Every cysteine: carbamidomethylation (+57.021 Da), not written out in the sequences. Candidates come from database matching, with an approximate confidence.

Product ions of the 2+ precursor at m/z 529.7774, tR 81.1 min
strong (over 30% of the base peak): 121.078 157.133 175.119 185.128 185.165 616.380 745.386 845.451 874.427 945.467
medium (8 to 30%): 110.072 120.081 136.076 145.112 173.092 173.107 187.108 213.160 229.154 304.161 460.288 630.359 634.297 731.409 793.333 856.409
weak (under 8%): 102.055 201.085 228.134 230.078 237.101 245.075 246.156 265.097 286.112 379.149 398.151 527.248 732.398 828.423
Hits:
1) LAEDVNLER, near certain
Mods: none
Calculated mass: 1057.5404 Da
Cleavages seen: 6 of 8
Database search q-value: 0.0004
Organism: Physcomitrium patens
Assigned peaks: immonium E (102.055), a2 (157.133), int. AE-CO (173.092), y1 (175.119), b2 (185.128), int. AE (201.085), int. NL (228.134), int. ED (245.075), y2 (304.161), y5 (630.359), y6 (745.386), y7-H2O (856.409), y7 (874.427), y8 (945.467)

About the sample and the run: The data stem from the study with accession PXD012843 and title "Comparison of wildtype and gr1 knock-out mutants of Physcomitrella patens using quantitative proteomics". Material from Physcomitrium patens was analysed. Conditions of this sample: material: protonema; treatment: low light; mixed genotypes: wild type background (plastid roGFP2 sensor line) and gr1 knockout. Proteolysis was carried out with trypsin. Fragmentation: HCD; instrument: Q Exactive.